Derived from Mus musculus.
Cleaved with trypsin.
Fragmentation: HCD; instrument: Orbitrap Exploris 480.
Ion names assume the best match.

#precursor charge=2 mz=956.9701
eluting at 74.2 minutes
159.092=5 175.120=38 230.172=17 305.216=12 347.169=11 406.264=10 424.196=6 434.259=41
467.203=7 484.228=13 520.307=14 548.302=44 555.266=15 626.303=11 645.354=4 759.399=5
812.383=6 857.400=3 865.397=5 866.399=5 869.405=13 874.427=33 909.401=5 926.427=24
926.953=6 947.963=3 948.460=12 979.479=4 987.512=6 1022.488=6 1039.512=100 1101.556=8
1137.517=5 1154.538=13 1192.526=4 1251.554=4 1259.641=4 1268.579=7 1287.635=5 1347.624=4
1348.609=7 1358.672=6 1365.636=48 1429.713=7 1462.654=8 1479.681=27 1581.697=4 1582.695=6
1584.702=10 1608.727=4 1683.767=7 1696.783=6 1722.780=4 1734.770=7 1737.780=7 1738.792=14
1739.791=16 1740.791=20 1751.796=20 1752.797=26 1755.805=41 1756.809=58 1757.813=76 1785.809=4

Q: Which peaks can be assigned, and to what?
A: imm. W 159.092 | y1 175.120 | whole tag 305.216 | y3 347.169 | a1 406.264 | b1 434.259 | y4-NH3 467.203 | y4 484.228 | a2 520.307 | b2 548.302 | y5 555.266 | y6 626.303 | b3 645.354 | b4 759.399 | y7 812.383 | b5-NH3 857.400 | y8 869.405 | b5 874.427 | y9-NH3 909.401 | y9 926.427 | prec-H2O++ 947.963 | prec-NH3++ 948.460 | b6 987.512 | y10-NH3 1022.488 | y10 1039.512 | b8 1101.556 | y11-NH3 1137.517 | y11 1154.538 | y12-NH3 1251.554 | a9 1259.641 | y12 1268.579 | b9 1287.635 | y13-H2O 1347.624 | y13-NH3 1348.609 | b10 1358.672 | y13 1365.636 | b11 1429.713 | y14-NH3 1462.654 | y14 1479.681

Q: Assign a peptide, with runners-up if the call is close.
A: (tmtpro)-ENPNDLGGWAAHGDR
P(correct): 99%

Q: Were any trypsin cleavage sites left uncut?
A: No missed cleavages.

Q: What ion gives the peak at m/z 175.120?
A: m/z 175.120 is labelled y1, which refers to the last residue (R), charge 1+.

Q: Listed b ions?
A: b1, b2, b3, b4, b5, b6, b8, b9, b10 and b11.

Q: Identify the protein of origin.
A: Reticulon-3 (Rtn3, Q9ES97), residues 254 to 268.